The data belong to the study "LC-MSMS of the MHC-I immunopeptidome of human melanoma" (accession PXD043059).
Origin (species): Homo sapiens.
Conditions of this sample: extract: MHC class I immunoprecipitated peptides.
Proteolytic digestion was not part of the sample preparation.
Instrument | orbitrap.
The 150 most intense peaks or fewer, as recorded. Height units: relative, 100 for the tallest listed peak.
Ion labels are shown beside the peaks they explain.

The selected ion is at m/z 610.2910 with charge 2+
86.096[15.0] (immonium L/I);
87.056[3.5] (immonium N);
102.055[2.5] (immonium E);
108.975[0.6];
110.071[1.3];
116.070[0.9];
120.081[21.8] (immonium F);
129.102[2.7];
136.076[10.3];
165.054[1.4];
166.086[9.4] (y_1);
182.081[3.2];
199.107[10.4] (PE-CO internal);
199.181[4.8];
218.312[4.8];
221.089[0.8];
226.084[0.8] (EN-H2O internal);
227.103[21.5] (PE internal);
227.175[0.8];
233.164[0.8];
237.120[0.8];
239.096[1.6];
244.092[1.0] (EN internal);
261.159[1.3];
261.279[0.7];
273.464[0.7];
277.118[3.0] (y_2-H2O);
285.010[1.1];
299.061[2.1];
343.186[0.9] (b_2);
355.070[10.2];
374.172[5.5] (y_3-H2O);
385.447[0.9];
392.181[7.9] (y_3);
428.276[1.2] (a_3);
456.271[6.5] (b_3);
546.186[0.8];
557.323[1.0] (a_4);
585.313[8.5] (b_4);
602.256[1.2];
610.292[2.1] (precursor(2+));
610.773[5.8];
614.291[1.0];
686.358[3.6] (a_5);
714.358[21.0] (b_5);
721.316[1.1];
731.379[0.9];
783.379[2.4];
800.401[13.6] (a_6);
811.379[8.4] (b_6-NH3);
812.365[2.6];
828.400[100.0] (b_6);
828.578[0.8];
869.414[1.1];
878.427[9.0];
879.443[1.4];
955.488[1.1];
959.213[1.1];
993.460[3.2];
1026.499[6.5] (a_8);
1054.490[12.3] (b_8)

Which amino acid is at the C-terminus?
That is phenylalanine (F).

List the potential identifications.
#1 RWLEENPEF, very high, 99%

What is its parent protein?
Chromodomain-helicase-DNA-binding protein 7 (CHD7, Q9P2D1), residues 2671 to 2679.

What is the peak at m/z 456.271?
It is b_3 at m/z 456.271: the first 3 residues (RWL), charge 1+.

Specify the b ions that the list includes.
b2, b3, b4, b5, b6 and b8.

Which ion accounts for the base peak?
The annotation at m/z 828.400 is b_6, which stands for the first 6 residues (RWLEEN), charge 1+.